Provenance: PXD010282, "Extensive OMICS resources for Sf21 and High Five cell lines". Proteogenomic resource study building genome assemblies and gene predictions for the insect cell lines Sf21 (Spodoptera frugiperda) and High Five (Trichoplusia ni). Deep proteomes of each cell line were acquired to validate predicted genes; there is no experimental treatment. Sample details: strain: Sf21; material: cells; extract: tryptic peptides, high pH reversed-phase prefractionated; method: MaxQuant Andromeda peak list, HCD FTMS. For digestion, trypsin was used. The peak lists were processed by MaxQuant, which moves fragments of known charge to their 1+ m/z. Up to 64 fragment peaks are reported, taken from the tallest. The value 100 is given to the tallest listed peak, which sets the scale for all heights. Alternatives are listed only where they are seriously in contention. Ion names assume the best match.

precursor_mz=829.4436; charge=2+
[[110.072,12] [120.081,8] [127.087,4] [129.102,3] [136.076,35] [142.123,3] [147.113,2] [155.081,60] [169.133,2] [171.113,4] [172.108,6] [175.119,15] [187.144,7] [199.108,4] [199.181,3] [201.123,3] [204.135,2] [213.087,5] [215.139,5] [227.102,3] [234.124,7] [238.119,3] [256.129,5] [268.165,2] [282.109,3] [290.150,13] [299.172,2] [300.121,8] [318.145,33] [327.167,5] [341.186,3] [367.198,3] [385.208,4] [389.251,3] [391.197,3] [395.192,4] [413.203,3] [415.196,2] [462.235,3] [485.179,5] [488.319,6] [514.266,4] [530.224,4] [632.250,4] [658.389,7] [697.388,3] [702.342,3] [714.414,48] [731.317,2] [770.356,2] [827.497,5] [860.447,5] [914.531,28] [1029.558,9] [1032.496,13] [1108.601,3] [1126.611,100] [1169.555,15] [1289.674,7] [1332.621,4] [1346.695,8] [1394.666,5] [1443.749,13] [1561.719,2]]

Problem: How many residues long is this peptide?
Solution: 15 residues in total.

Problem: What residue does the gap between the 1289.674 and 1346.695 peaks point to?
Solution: Gap: 57.021 | Match: glycine (G) | Residue mass: 57.021

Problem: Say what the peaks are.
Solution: y1+ +R (175.119), y3+ +TL (389.251), y4+ +V (488.319), y6+ +PE (714.414), y7+ +I (827.497), y8+ +S (914.531), y9+ +D (1029.558), y10+ +P (1126.611), y11+ +Y (1289.674), y12+ +G (1346.695), y13+ +P (1443.749), b2+ +LT (215.139), y6-NH3+ (697.388), y10-H2O+ (1108.601), b5-H2O+ (514.266), a2+ (187.144), int(PG-CO) (127.087), int(PG) (155.081), int(TP-CO) (171.113), int(TP) (199.108), int(SI) (201.123), int(PD) (213.087), int(PE) (227.102), int(TPG-H2O) (238.119), int(TPG) (256.129), int(PDS-H2O) (282.109), int(PDS) (300.121), int(PGY) (318.145), int(PDSI) (413.203), int(PGYP) (415.196), int(PGYPD) (530.224), imm(Y) (136.076)

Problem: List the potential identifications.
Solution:
1) LTPGYPDSIPEVTLR [0.99]

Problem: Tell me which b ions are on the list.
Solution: b2.